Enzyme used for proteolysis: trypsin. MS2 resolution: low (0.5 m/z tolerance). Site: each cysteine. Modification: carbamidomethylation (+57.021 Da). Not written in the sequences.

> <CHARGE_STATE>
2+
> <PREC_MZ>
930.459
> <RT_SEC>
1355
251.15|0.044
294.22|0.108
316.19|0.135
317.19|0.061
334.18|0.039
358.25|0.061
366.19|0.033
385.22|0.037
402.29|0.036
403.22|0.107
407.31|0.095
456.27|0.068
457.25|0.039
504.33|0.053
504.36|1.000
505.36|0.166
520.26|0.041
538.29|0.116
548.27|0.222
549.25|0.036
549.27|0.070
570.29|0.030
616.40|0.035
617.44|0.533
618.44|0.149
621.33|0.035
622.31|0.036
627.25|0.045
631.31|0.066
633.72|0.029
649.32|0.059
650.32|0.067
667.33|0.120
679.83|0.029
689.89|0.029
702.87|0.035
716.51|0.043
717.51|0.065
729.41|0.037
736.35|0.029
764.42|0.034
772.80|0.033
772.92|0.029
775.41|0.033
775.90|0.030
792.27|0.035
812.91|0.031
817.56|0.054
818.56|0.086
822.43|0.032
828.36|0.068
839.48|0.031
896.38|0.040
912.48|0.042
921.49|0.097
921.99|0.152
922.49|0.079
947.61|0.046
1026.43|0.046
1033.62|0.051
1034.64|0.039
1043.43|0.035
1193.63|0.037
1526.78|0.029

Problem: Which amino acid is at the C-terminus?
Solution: That is lysine (K).

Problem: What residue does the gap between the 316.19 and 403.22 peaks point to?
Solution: The gap is 87.03, which matches serine (S), residue mass 87.03.

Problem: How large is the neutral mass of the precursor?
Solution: Mass (neutral) 1858.903 Da, computed as (m/z − 1.00728) × 2.

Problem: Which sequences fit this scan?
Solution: {"SIDSYTCSETVLPLFK": "confident"}

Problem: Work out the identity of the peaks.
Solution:
294.22  y2
316.19  b3
385.22  b4-H2O
403.22  b4
407.31  y3
504.36  y4
505.36  y4 isotope
538.29  a5
548.27  b5-H2O
617.44  y5
618.44  y5 isotope
649.32  b6-H2O
650.32  b6-NH3
667.33  b6
716.51  y6
729.41  y12++
772.92  y13++
817.56  y7
896.38  b8-H2O
921.49  precursor-H2O++
1033.62  y9
1034.64  y9 isotope
1043.43  b9
1193.63  y10
1526.78  y13-H2O

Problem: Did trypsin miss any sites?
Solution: None were missed.

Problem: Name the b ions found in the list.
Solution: b3, b4, b6 and b9.

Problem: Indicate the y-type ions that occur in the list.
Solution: y2, y3, y4, y5, y6, y7, y9, y10, y12 and y13.

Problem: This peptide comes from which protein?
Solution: Protein kinase-like protein SCY1 (SCY1, P53009), residues 531 to 546.